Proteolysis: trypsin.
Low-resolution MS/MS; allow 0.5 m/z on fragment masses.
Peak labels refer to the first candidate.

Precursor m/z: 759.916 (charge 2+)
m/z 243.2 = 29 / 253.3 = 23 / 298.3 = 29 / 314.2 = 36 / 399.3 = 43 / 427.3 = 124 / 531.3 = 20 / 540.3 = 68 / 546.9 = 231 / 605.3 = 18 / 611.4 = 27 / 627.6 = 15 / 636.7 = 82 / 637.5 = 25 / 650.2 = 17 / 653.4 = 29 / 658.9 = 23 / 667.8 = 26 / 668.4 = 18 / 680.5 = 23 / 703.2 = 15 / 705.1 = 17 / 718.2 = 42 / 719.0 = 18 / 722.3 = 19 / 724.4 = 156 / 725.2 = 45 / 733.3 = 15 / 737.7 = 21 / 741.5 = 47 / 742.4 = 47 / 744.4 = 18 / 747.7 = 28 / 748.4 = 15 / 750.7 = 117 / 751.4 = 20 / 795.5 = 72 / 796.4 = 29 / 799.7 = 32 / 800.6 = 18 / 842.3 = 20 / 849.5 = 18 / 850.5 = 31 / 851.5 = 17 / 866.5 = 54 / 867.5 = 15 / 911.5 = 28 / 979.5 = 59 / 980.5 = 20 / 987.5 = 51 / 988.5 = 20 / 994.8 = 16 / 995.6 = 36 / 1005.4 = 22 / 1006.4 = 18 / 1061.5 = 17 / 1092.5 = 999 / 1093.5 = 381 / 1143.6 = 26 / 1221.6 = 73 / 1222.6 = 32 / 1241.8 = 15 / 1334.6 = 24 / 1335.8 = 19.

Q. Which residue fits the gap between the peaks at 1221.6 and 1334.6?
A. With a residue mass of 113.1, leucine or isoleucine (L/I) matches the gap of 113.0.

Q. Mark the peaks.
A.
540.3,y4
995.6,y9
1092.5,y10 +P
546.9,y10^2
1221.6,y11 +E
611.4,y11^2
1334.6,y12 +L
667.8,y12^2
298.3,b3 +LAL
427.3,b4 +E
979.5,b10
658.9,y12-H2O^2
399.3,a4
724.4,y6 or b7
750.7,parent-H2O^2
980.5,b10 13C
1093.5,y10 13C
1222.6,y11 13C
1335.8,y12 13C

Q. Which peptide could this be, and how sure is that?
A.
* LALEPEAAAIYVMK, 99%

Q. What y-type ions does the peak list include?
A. y4, y9, y10, y11 and y12.

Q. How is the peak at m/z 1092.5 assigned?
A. That's y10 at m/z 1092.5, in other words the last 10 residues (PEAAAIYVMK), charge 1+.

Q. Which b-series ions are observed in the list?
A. b3, b4 and b10.

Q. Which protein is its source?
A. CARD domain-containing protein (A0A8W8LDD1), residues 1011 to 1024; the same sequence is also encoded elsewhere (other genes: 3).